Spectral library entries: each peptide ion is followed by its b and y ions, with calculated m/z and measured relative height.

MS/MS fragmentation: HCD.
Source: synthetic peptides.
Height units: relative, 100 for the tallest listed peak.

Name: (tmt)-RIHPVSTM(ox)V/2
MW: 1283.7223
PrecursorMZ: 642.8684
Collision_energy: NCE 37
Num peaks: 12
265.122 34 y2
366.169 10 y3
367.237 42 b4²⁺
386.271 33 b1
416.771 93 b5²⁺
460.287 62 b6²⁺
499.355 14 b2
510.811 69 b7²⁺
584.329 26 b8²⁺
636.414 100 b3
649.323 25 y6
919.568 12 b6

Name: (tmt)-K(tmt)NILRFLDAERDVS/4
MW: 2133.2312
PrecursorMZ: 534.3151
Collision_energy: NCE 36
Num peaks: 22
106.050 7 y1
205.118 2 y2
294.218 8 b1²⁺
351.239 8 b2²⁺
361.918 16 b5³⁺
407.781 22 b3²⁺
410.941 3 b6³⁺
448.636 3 b7³⁺
464.323 11 b4²⁺
476.246 6 y4
486.978 100 b8³⁺
510.657 9 b9³⁺
553.671 18 b10³⁺
605.289 6 y5
660.849 4 y11²⁺
676.326 43 y6
717.391 2 y12²⁺
729.964 3 b8²⁺
774.412 6 y13²⁺
791.353 18 y7
904.437 4 y8
1051.505 5 y9

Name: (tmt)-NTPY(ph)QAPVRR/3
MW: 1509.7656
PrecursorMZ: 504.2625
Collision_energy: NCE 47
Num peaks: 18
166.114 3 y2²⁺
175.119 70 y1
215.648 1 y3²⁺
264.174 24 y4²⁺
299.693 6 y5²⁺
331.220 2 y2
344.213 39 b1
363.722 1 y6²⁺
430.288 3 y3
445.261 100 b2
527.341 11 y4
533.763 5 y8²⁺
542.314 2 b3
584.287 1 y9²⁺
598.378 6 y5
726.437 2 y6
785.343 7 b4
913.402 2 b5

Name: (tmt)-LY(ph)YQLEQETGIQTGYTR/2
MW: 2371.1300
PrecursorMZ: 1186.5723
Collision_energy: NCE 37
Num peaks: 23
175.119 46 y1
276.167 11 y2
343.254 100 b1
439.230 11 y3
496.251 26 y4
586.284 62 b2
597.299 25 y5
725.358 28 y6
749.347 35 b3
838.442 9 y7
877.406 69 b4
895.463 33 y8
990.490 31 b5
996.511 38 y9
1119.532 44 b6
1125.553 24 y10
1247.591 18 b7
1253.612 41 y11
1376.634 11 b8
1382.655 37 y12
1495.739 26 y13
1623.797 13 y14
1786.861 13 y15

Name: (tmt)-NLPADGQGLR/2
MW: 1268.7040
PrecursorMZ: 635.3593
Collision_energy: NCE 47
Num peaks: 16
175.119 46 y1
288.203 3 y2
344.213 100 b1
345.224 19 y3
457.297 38 b2
473.283 2 y4
530.305 63 y5
554.350 2 b3
625.387 6 b4
645.331 2 y6
716.369 2 y7
740.414 8 b5
797.435 3 b6
813.421 8 y8
925.494 1 b7
926.505 2 y9

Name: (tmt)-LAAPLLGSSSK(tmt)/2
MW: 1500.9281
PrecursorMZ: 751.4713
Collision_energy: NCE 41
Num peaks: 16
343.254 70 b1
376.276 17 y1
414.291 100 b2
463.308 15 y2
485.328 60 b3
550.340 15 y3
582.381 8 b4
637.372 12 y4
694.393 33 y5
807.477 21 y6
865.571 3 b7
920.561 6 y7
952.603 2 b8
1017.614 31 y8
1088.651 6 y9
1159.688 7 y10

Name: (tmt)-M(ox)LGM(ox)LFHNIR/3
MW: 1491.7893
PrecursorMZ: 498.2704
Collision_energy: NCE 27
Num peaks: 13
175.119 14 y1
270.156 43 y4²⁺
288.203 7 y2
343.690 29 y5²⁺
400.232 14 y6²⁺
402.246 36 y3
539.305 100 y4
546.283 7 b7²⁺
547.311 21 b3
686.373 43 y5
694.347 29 b4
799.457 14 y6
807.431 14 b5

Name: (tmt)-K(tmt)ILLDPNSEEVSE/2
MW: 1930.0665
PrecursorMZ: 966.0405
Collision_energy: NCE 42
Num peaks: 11
148.060 32 y1
235.092 63 y2
569.884 16 b6²⁺
587.428 100 b1
626.905 42 b7²⁺
670.421 16 b8²⁺
700.512 42 b2
734.942 11 b9²⁺
813.596 42 b3
926.680 21 b4
1041.707 84 b5

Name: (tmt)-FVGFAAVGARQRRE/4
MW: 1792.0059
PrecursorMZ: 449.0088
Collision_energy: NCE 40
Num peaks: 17
304.162 6 y2
324.521 3 y8³⁺
348.200 5 y9³⁺
371.879 5 y10³⁺
377.239 62 b1
436.744 8 y7²⁺
476.307 27 b2
486.278 9 y8²⁺
521.797 15 y9²⁺
533.328 100 b3
557.315 15 y10²⁺
630.850 1 y11²⁺
659.360 2 y12²⁺
667.383 2 b11²⁺
680.397 27 b4
751.434 7 b5
822.471 2 b6

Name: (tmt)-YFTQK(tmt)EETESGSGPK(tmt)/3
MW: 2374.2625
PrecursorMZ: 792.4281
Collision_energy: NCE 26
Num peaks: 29
376.276 11 y1
393.234 35 b1
473.328 36 y2
530.350 37 y3
540.302 16 b2
563.837 25 b5²⁺
617.382 21 y4
628.358 45 b6²⁺
641.350 7 b3
674.403 39 y5
692.879 82 b7²⁺
743.403 36 b8²⁺
761.435 73 y6
769.408 22 b4
803.938 23 y11²⁺
807.924 100 b9²⁺
851.440 53 b10²⁺
867.967 16 y12²⁺
879.951 28 b11²⁺
890.478 23 y7
918.491 26 y13²⁺
923.467 33 b12²⁺
951.978 47 b13²⁺
991.526 42 y8
992.025 49 y14²⁺
1000.504 5 b14²⁺
1120.568 14 y9
1249.611 10 y10
1384.751 5 b7